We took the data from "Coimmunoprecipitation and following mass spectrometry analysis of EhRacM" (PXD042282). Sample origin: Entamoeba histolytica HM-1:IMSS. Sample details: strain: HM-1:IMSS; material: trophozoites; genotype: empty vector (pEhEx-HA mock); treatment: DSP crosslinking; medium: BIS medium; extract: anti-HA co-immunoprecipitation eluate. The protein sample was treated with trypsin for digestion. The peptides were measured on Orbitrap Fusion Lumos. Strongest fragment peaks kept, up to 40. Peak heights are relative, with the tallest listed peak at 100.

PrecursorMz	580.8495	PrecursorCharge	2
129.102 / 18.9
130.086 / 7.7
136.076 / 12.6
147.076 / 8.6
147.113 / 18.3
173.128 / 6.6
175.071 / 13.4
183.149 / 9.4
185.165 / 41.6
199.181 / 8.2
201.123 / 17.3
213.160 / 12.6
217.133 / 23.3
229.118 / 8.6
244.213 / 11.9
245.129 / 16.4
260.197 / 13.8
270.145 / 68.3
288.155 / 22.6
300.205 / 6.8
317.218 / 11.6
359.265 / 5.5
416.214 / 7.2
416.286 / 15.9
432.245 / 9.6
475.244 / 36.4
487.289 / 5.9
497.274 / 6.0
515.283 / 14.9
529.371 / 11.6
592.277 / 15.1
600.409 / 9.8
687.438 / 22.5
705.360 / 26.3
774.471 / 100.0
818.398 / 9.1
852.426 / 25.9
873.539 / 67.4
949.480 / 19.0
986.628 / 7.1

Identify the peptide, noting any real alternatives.
SSIVSSALGVLK (prob. 0.99)

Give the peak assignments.
y1-H2O = 129.10, y1-NH3 = 130.09, a2 = 147.08, y1 = 147.11, internal SI-CO = 173.13, b2 = 175.07, internal IV-CO = 185.17, internal SI = 201.12, internal IV = 213.16, y2 = 260.20, b3-H2O = 270.15, b3 = 288.16, y3 = 359.27, y4 = 416.29, y5 = 529.37, y6 = 600.41, y7 = 687.44, y8 = 774.47, y9 = 873.54, y10 = 986.63